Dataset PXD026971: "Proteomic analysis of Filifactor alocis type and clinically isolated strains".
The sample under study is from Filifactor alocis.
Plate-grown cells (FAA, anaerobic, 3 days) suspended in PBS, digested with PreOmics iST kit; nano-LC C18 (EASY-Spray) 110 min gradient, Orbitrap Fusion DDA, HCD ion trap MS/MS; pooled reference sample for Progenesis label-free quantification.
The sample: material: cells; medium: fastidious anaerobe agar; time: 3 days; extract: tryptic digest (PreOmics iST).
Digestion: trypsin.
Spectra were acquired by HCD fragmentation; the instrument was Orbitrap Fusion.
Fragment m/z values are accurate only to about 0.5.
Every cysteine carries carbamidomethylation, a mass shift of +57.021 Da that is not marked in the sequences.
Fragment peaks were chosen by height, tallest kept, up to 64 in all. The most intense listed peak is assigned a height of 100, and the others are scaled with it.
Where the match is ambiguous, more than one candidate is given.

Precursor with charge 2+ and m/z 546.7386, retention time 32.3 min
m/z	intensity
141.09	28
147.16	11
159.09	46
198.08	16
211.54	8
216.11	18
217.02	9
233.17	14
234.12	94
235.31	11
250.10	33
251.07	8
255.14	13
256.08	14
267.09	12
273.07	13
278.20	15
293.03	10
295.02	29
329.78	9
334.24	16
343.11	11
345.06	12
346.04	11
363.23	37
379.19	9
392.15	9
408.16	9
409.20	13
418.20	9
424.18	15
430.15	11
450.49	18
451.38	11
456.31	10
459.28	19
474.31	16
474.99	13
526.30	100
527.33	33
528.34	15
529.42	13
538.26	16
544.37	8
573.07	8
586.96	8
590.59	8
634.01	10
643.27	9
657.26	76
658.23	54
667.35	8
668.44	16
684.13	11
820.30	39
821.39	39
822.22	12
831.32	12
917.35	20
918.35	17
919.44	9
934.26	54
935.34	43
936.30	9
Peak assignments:
* 526.30 = y4
* 234.12 = y2
* 657.26 = y5
* 934.26 = y7
* 159.09 = b2
* 820.30 = y6
* 363.23 = y3
* 527.33 = y4 iso1
* 141.09 = b2-18
* 917.35 = y7-17
* 216.11 = y2-18
* 256.08 = b3-17
* 273.07 = b3
* 831.32 = a7
* 147.16 = y1
* 408.16 = a4
* 418.20 = b4-18
Peptide call: GTNYMYESK (confidence 99%)
Modifications: none; Formula: C47H69N11O17S; Calculated mass: 1091.4594 Da; Explained intensity: 47%; Backbone bonds with an ion: 7 of 8; Measured neutral mass: 1091.463 Da